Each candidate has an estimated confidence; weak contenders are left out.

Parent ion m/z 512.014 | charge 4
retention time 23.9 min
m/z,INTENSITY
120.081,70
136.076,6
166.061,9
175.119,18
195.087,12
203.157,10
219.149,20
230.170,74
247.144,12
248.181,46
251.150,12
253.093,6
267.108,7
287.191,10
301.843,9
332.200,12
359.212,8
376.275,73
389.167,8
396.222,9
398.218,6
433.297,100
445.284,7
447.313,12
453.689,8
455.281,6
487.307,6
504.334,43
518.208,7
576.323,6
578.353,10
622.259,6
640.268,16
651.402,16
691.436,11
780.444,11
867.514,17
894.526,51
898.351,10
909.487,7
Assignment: VFIHGTGATDHEEFAGK[+229.1629] [highly likely]
Theoretical neutral mass: 2044.0217 Da | Matched intensity: 60% | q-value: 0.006 | From protein: Hemocyanin type 1 (A0A7R6RYX0) | Protein positions: 3240-3256
Interpreted peaks:
120.081 → F immonium
195.087 → int. HG
219.149 → a2
230.170 → cleaved tag
247.144 → b2
251.150 → int. IH
253.093 → int. DH
267.108 → int. HE
376.275 → y1
398.218 → int. FIH
433.297 → y2
487.307 → y3-NH3
504.334 → y3
651.402 → y4
780.444 → y5
909.487 → y6

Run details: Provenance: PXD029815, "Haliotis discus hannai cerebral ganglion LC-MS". Biological source: Haliotis discus hannai. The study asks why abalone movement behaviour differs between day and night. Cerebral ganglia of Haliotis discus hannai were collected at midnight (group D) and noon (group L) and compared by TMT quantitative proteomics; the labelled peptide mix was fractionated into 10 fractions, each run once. Sample conditions: run type: fraction series; material: cerebral ganglion; time of day: 00:00 (group D) and 12:00 (group L) mixed in TMT set. Protein cleavage by trypsin. The peptide ions were fragmented by HCD; the mass spectrometer was LTQ FT.